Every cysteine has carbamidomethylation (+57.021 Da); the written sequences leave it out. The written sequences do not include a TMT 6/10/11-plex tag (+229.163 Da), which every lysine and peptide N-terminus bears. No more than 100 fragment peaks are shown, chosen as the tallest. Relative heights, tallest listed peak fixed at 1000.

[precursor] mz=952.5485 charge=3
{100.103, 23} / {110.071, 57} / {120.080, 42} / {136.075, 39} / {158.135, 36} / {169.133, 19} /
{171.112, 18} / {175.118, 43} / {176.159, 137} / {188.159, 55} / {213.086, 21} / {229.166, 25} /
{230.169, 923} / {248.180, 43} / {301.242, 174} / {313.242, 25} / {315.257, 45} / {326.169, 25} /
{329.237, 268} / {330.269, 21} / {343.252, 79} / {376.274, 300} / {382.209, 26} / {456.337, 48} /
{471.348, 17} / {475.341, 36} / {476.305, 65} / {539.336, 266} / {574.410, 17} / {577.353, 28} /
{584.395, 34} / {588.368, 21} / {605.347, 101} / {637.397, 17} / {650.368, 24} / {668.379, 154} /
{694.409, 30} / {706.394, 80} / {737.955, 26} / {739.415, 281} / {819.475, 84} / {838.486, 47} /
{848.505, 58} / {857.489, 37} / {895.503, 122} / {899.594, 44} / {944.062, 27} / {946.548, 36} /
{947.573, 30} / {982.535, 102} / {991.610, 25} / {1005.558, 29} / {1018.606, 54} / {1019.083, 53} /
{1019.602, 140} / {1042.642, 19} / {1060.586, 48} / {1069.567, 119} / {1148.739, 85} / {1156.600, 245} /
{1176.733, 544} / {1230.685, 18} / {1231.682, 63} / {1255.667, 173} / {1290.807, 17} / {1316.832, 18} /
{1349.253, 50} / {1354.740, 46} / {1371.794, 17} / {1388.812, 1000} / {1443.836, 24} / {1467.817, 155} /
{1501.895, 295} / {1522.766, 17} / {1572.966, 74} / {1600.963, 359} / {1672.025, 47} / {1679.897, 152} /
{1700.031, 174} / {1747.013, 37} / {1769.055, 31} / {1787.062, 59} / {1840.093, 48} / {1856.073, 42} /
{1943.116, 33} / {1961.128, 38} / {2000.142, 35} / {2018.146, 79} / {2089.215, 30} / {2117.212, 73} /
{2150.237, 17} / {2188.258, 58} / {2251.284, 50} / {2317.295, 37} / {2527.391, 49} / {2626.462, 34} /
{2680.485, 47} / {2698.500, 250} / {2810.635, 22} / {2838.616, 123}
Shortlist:
#1 VFETLKPDLVVSSSGVAEYK 0.99
Mods: only the fixed ones
Calculated monoisotopic mass: 2854.6300 Da
Bonds covered: 19 of 19
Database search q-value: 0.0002
Taxon: Nematostella vectensis
Assignments: 120.080 -> F immonium, 136.075 -> Y immonium, 171.112 -> internal VA, 213.086 -> internal PD, 230.169 -> whole tag, 301.242 -> a1+, 326.169 -> internal PDL, 329.237 -> b1+, 376.274 -> y1+, 471.348 -> internal LK, 476.305 -> b2+, 539.336 -> y2+, 577.353 -> a3+, 605.347 -> b3+, 637.397 -> b7++, 650.368 -> y3-H2O+, 668.379 -> y3+, 706.394 -> b4+, 739.415 -> y4+, 819.475 -> b5+, 838.486 -> y5+, 895.503 -> y6+, 946.548 -> precursor-H2O+++, 982.535 -> y7+, 1019.083 -> y15++, 1069.567 -> y8+, 1148.739 -> a6+, 1156.600 -> y9+, 1176.733 -> b6+, 1231.682 -> b19-H2O++, 1255.667 -> y10+, 1354.740 -> y11+, 1371.794 -> b8-NH3+, 1388.812 -> b8+, 1467.817 -> y12+, 1501.895 -> b9+, 1572.966 -> a10+, 1600.963 -> b10+, 1679.897 -> y14+, 1700.031 -> b11+, 1769.055 -> b12-H2O+, 1787.062 -> b12+, 1856.073 -> b13-H2O+, 1943.116 -> b14-H2O+, 1961.128 -> b14+, 2000.142 -> b15-H2O+, 2018.146 -> b15+, 2089.215 -> a16+, 2117.212 -> b16+, 2150.237 -> y16+, 2188.258 -> b17+, 2251.284 -> y17+, 2317.295 -> b18+, 2527.391 -> y19+

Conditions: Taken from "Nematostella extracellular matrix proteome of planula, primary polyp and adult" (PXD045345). This one is from Nematostella vectensis. The protease used was trypsin. MS/MS acquired on Q Exactive.